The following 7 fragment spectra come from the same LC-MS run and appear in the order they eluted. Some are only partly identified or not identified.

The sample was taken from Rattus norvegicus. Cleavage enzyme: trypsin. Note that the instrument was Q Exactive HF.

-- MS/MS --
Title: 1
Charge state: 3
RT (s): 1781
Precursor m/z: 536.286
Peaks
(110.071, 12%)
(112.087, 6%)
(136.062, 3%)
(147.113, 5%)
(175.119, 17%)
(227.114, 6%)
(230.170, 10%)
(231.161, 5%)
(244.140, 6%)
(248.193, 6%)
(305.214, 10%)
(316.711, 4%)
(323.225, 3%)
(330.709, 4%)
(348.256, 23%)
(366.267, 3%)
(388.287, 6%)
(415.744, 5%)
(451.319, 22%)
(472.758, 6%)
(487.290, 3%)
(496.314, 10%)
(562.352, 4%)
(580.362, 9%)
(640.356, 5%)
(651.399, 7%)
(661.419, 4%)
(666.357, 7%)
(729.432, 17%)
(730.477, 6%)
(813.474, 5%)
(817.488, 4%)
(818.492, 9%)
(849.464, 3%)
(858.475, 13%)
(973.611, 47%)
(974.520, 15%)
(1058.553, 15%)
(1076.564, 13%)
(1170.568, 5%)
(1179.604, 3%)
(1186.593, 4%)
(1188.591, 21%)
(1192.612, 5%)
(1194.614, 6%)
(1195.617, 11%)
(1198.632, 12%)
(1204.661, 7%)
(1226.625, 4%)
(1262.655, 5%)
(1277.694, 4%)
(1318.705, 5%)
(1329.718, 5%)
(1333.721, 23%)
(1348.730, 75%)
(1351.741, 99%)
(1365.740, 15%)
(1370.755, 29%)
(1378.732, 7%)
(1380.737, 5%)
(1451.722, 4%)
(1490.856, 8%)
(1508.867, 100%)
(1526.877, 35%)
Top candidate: [TMTpro]-RAQS[Phospho]EAEK[TMTpro] (very likely, 90%)
Modifications: a TMTpro tag on the N-terminus, phosphorylation on S4 and a TMTpro tag on K8
Intensity explained: 13%
Protein's organism: Rattus norvegicus
Assignments: 451.319: y1, 580.362: y2, 651.399: y3, 231.161: b1^2, 330.709: b3^2, 562.352: y2-18, 849.464: y5-98, 729.432: b4-98, 858.475: b5-98, 1058.553: b7-98, 112.087: imm. R-17, 305.214: tag ion

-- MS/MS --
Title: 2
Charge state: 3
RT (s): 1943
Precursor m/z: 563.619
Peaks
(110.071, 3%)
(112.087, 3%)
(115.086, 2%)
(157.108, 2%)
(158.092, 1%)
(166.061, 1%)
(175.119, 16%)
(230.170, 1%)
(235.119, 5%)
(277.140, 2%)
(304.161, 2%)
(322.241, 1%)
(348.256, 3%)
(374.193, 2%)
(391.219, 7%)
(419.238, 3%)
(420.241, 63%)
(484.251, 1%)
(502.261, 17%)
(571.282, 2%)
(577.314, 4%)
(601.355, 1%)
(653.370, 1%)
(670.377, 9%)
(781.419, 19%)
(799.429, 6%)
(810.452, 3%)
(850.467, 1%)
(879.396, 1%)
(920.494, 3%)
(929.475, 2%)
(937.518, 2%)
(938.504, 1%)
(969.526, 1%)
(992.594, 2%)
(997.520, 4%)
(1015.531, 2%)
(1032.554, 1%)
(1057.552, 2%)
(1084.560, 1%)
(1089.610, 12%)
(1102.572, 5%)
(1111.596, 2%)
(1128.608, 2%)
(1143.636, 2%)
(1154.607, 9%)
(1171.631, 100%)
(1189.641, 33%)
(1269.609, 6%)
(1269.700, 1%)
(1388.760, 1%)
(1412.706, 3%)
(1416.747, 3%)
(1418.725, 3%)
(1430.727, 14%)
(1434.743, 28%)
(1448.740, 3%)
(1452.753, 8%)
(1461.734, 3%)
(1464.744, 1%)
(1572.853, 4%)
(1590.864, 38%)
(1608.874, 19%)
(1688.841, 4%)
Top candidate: [TMTpro]-DPHRPLS[Phospho]PTER (near certain, 99%)
Modifications: a TMTpro tag on the N-terminus and phosphorylation on S7
Intensity explained: 54%
Protein's organism: Rattus norvegicus
Assignments: 175.119: y1, 304.161: y2, 502.261: y4, 879.396: y7, 1269.609: y10, 420.241: b1, 810.452: b4, 157.108: y1-18, 158.092: y1-17, 484.251: y4-18, 571.282: y5-98, 781.419: y7-98, 937.518: y8-98, 1171.631: y10-98, 1089.610: b7-98, 1416.747: b10-98, 1688.841: p, 235.119: internal PH, 391.219: internal PHR, 601.355: internal PHRPL, 110.071: imm. H, 112.087: imm. R-17

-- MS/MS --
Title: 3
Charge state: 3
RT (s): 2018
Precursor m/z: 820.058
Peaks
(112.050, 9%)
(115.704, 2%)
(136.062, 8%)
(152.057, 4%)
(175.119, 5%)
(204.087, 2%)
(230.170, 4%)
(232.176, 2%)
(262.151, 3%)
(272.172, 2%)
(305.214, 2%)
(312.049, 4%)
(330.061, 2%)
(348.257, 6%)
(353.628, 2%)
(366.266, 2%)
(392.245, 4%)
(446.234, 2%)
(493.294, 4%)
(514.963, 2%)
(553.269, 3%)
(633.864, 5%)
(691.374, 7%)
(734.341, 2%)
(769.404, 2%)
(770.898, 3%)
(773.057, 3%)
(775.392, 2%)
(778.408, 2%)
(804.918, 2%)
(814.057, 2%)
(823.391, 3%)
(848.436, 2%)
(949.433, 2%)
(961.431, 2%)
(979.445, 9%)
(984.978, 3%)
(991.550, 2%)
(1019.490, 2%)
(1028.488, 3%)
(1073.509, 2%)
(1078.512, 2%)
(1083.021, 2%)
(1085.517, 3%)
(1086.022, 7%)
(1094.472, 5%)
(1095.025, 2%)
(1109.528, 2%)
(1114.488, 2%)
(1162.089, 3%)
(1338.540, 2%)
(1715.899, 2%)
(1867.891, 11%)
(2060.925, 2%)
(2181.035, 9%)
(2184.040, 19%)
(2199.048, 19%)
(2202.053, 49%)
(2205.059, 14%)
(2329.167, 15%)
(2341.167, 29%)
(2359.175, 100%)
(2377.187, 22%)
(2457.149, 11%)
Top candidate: [TMTpro]-STPK[TMTpro]EDDSS[Phospho]ASTSQSSR (toss-up, 60%); or [TMTpro]-STPK[TMTpro]EDDS[Phospho]SASTSQSSR (long shot, 35%)
Positional isomers that this scan does not fully resolve.
Protein's organism: Rattus norvegicus
Assignments (top candidate): 175.119: y1, 262.151: y2, 823.391: y8, 392.245: b1, 493.294: b2, 633.864: b6^2, 691.374: b7^2, 734.341: y7-18, 979.445: y10-98, 1094.472: y11-98, 1338.540: y13-98, 1867.891: y15-98, 984.978: y16-98^2, 769.404: b9-98^2, 804.918: b10-98^2, 848.436: b11-98^2, 814.057: p-18^3, 305.214: tag ion

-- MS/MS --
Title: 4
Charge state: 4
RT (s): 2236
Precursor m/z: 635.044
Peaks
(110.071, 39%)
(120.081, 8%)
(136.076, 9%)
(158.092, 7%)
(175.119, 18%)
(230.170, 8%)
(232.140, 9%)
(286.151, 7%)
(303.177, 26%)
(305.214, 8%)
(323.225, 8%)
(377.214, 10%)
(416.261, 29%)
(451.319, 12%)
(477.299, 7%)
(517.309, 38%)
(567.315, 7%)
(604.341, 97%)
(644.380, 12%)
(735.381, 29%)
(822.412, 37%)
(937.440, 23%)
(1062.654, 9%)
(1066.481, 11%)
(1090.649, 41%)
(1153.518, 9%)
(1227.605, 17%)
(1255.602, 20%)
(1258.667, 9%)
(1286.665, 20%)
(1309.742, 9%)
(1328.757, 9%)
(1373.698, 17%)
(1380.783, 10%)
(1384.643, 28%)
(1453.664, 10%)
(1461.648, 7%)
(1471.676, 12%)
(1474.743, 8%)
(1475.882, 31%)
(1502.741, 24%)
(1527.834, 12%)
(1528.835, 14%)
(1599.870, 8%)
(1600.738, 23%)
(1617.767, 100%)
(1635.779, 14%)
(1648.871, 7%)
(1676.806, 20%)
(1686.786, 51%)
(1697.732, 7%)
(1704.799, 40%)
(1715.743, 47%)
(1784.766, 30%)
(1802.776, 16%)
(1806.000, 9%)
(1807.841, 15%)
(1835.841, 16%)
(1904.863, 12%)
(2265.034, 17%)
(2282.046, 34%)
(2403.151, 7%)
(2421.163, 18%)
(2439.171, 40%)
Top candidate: [TMTpro]-RNS[Phospho]YRGHESEDSMSTLAGR (near certain, 98%)
Modifications: a TMTpro tag on the N-terminus and phosphorylation on S3
Intensity explained: 62%
Protein's organism: Rattus norvegicus
Assignments: 175.119: y1, 232.140: y2, 303.177: y3, 416.261: y4, 517.309: y5, 604.341: y6, 735.381: y7, 822.412: y8, 937.440: y9, 1066.481: y10, 1153.518: y11, 1255.602: b7, 1384.643: b8, 1471.676: b9, 1715.743: b11, 1802.776: b12, 158.092: y1-17, 286.151: y3-17, 644.380: b3-98, 1286.665: b8-98, 1373.698: b9-98, 1453.664: b9-18, 1502.741: b10-98, 1617.767: b11-98, 1697.732: b11-18, 1704.799: b12-98, 1784.766: b12-18, 1835.841: b13-98, 1227.605: a7, 110.071: imm. H, 136.076: imm. Y, 305.214: tag ion

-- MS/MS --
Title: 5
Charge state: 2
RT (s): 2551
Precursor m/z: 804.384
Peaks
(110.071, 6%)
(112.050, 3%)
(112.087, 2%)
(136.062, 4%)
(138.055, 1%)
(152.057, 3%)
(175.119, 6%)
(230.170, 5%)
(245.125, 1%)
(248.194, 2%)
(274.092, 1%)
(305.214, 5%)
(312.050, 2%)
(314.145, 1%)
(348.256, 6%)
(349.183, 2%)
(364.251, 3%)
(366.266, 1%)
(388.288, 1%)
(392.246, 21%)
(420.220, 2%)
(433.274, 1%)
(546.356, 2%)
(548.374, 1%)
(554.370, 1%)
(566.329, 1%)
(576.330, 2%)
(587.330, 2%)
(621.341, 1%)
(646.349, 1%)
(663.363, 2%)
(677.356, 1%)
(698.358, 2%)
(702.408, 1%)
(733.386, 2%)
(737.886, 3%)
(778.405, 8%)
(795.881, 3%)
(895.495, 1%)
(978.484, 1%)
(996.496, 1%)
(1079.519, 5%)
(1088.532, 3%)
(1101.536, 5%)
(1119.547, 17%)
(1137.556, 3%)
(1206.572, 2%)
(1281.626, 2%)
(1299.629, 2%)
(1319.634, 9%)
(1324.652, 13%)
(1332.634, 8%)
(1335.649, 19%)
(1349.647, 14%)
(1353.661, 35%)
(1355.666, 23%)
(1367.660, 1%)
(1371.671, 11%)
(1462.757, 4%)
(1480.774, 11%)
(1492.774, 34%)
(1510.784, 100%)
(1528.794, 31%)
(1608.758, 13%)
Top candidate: [TMTpro]-SPSSS[Phospho]TGSIASSR (very likely, 85%)
Modifications: a TMTpro tag on the N-terminus and phosphorylation on S5
Intensity explained: 11%
Protein's organism: Rattus norvegicus
Assignments: 175.119: y1, 349.183: y3, 420.220: y4, 677.356: y7, 778.405: y8, 392.246: b1, 576.330: b3, 663.363: b4, 245.125: y2-17, 364.251: a1, 112.087: imm. R-17, 305.214: tag ion

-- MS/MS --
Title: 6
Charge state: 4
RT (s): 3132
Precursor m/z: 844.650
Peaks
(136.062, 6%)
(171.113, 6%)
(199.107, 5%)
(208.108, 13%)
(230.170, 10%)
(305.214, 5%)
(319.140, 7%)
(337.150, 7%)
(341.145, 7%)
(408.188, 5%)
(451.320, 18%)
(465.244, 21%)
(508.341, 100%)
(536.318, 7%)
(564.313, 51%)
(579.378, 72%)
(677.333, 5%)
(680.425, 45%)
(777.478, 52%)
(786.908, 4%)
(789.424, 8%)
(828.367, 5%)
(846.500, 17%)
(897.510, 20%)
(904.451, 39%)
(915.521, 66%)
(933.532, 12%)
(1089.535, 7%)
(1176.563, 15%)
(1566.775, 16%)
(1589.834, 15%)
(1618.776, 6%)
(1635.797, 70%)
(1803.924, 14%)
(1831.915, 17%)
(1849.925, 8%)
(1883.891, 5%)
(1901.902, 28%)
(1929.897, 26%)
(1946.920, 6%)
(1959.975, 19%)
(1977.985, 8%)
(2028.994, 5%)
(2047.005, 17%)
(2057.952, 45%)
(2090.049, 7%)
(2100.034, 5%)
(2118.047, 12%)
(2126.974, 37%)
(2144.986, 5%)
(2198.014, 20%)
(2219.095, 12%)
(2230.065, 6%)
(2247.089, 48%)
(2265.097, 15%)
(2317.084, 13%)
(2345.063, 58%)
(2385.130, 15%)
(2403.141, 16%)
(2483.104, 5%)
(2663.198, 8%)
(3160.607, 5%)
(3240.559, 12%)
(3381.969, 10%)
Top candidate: [TMTpro]-C[Carbamidomethyl]VPQDGQSPHRS[Phospho]PVQSAESS[Phospho]PTAGK[TMTpro] (likely, 80%); or [TMTpro]-C[Carbamidomethyl]VPQDGQSPHRSPVQS[Phospho]AESS[Phospho]PTAGK[TMTpro] (long shot, 15%)
Positional isomers that this scan does not fully resolve.
Protein's organism: Rattus norvegicus
Assignments (top candidate): 451.320: y1, 508.341: y2, 579.378: y3, 680.425: y4, 777.478: y5, 465.244: b1, 564.313: b2, 789.424: b4, 904.451: b5, 1089.535: b7, 1176.563: b8, 1566.775: b11, 1929.897: b14, 2057.952: b15, 2144.986: b16, 2345.063: b18, 846.500: y6-98, 933.532: y7-98, 1635.797: b12-98, 1831.915: b14-98, 1959.975: b15-98, 2047.005: b16-98, 2126.974: b16-18, 2118.047: b17-98, 2198.014: b17-18, 2247.089: b18-98, 536.318: a2, 1901.902: a14, 2317.084: a18, 171.113: internal PT-28, 199.107: internal PT, 341.145: internal PQD, 305.214: tag ion

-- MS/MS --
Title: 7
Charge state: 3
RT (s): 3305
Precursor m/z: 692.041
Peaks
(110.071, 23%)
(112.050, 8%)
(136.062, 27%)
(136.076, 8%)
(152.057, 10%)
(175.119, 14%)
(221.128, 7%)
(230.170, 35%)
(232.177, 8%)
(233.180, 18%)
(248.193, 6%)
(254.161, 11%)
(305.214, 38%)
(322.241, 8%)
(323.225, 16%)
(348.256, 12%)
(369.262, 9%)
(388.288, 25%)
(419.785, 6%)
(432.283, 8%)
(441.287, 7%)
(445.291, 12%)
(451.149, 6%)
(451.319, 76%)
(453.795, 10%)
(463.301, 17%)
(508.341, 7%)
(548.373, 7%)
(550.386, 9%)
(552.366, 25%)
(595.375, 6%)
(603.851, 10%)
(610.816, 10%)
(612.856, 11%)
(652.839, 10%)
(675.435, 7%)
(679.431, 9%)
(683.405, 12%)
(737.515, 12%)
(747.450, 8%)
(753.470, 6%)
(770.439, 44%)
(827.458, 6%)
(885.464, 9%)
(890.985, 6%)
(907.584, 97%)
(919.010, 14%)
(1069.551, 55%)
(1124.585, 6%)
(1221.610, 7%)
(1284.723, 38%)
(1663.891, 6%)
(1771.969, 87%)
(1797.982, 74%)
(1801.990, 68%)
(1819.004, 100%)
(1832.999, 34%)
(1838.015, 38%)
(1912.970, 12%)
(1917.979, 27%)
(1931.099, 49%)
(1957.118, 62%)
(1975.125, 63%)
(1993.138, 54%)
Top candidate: [TMTpro]-K[TMTpro]TS[Phospho]PSDSMTK[TMTpro] (likely, 80%); or [TMTpro]-K[TMTpro]TSPS[Phospho]DSMTK[TMTpro] (long shot, 20%)
Positional isomers that this scan does not fully resolve.
Assignments (top candidate): 451.319: y1, 552.366: y2, 683.405: y3, 770.439: y4, 885.464: y5, 1069.551: y7, 737.515: b1, 369.262: b1^2, 419.785: b2^2, 652.839: b6^2, 907.584: b3-98, 603.851: b6-98^2, 305.214: tag ion